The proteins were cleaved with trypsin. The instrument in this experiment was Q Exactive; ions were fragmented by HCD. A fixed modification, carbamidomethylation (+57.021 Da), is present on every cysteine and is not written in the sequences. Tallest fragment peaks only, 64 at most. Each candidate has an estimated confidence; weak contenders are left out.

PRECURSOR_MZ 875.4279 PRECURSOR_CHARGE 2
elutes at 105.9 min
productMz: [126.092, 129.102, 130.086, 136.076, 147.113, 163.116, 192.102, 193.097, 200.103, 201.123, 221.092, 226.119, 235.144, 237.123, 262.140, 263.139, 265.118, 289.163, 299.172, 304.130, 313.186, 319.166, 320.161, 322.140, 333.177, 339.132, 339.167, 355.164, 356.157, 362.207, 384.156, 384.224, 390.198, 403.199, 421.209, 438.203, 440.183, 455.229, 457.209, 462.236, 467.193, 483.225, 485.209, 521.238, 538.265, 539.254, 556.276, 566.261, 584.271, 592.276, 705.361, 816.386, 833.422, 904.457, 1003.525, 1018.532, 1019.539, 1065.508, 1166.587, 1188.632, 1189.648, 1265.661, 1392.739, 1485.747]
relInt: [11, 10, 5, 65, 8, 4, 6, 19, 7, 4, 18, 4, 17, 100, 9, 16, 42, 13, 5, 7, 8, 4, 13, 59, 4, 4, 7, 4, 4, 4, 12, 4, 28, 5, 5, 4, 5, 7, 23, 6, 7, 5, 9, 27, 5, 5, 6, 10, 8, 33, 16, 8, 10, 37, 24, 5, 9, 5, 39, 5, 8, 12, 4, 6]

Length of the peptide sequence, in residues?
Residue count: 16.

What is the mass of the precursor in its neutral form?
A neutral mass of 1748.841 Da follows from (m/z − 1.00728) × 2.

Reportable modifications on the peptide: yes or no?
No, nothing to report.

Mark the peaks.
147.11 is y(1), 262.14 is y(2), 333.18 is y(3), 390.20 is y(4), 521.24 is y(5), 592.28 is y(6), 705.36 is y(7), 833.42 is y(8), 904.46 is y(9), 1003.53 is y(10), 1166.59 is y(11), 1265.66 is y(12), 1485.75 is y(14), 265.12 is b(2), 322.14 is b(3), 584.27 is b(5), 129.10 is y(1)-H2O, 130.09 is y(1)-NH3, 816.39 is y(8)-NH3, 304.13 is b(3)-H2O, 467.19 is b(4)-H2O, 566.26 is b(5)-H2O, 237.12 is a(2), 556.28 is a(5), 193.10 is int YG-CO, 200.10 is int AQ, 221.09 is int YG, 235.14 is int YV-CO, 263.14 is int YV, 299.17 is int VAQ, 313.19 is int AQI, 320.16 is int GYV, 362.21 is int VYV, 384.16 is int YGY, 384.22 is int AQIA, 462.24 is int YVAQ, 483.23 is int YGYV, 136.08 is Imm-Y

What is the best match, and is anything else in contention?
TYGYVYVAQIAMGADK [99%]